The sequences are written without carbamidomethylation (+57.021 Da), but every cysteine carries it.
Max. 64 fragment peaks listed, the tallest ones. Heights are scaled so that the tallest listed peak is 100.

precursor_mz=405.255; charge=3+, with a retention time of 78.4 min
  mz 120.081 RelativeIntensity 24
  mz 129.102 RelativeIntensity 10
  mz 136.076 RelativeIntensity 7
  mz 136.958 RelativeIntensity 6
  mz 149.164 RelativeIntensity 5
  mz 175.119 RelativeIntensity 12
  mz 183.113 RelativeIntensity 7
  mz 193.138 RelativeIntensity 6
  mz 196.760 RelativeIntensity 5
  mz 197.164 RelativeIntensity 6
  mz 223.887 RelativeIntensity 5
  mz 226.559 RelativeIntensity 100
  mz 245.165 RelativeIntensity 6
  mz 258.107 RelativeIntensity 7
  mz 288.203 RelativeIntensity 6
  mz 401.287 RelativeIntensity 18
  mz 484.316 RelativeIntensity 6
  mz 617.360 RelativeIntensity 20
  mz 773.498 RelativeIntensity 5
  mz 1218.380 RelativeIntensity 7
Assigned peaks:
- 175.119: y1 +R
- 288.203: y2 +L
- 401.287: y3 +I
- 617.360: y5 +SE
- 484.316: b4
Rank 1: KIELLSEILR, probability 0.99
Elemental formula: C55H100N14O16
Bond coverage: 5 of 9
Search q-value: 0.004
Protein match: TolA-binding protein (CBS1_03930, A0ABX5QRJ4)
Residues: 142-151
Measured neutral mass: 1212.743 Da

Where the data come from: Species: Fervidobacterium changbaicum. The sample: strain: CBS-1; genome: CP026721. The proteins were cleaved with trypsin. Which instrument? Orbitrap Exploris 480.